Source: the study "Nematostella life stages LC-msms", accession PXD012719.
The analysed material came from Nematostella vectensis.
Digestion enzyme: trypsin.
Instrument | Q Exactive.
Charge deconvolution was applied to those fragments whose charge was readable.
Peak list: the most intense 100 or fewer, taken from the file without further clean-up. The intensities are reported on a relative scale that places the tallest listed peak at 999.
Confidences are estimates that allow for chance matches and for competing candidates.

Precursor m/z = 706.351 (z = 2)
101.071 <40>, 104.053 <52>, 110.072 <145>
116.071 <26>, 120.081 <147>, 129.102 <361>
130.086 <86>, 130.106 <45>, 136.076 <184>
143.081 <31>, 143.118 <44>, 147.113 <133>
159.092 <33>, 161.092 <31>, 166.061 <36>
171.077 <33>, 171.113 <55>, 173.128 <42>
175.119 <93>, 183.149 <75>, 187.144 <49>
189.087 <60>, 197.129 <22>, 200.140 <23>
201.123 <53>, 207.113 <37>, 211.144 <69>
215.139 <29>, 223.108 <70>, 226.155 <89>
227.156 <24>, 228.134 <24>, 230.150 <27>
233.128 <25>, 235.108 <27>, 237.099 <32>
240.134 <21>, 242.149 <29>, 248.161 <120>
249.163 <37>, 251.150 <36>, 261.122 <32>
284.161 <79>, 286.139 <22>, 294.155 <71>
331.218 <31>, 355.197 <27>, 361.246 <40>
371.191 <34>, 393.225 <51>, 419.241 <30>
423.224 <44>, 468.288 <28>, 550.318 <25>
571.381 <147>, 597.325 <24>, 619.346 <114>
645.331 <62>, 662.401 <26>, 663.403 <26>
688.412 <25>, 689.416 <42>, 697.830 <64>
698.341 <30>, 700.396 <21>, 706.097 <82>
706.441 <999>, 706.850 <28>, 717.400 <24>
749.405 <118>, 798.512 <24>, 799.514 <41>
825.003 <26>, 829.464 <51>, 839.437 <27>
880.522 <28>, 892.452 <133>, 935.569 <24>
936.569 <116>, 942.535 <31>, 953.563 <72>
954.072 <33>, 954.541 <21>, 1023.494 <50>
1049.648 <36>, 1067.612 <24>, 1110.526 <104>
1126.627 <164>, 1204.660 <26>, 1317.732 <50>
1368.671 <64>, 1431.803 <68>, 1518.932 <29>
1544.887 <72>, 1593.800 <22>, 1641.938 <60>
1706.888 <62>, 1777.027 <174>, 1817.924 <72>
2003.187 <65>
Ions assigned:
147.11	y1
423.22	y3
619.35	y5
892.45	y7
1023.49	y8
1110.53	y9
189.09	b2
129.10	y1-H2O
130.09	y1-NH3
171.08	b2-H2O
284.16	b3-H2O
371.19	b4-H2O
161.09	a2
697.83	prec-NH3++
104.05	Imm-M
120.08	Imm-F
159.09	Imm-W
130.11	y1-H2O isotope
Candidates:
#1 STLSMWSPVFEK, secure
PTMs: none
Explained intensity: 24%
Bond coverage: 7 of 11
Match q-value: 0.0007
Source protein: BTB domain-containing protein (NEMVEDRAFT_v1g248552, A7T1W2)
Location: 33-44
Order taken from the database: S1-T2, W6-S7, P8-V9, F10-E11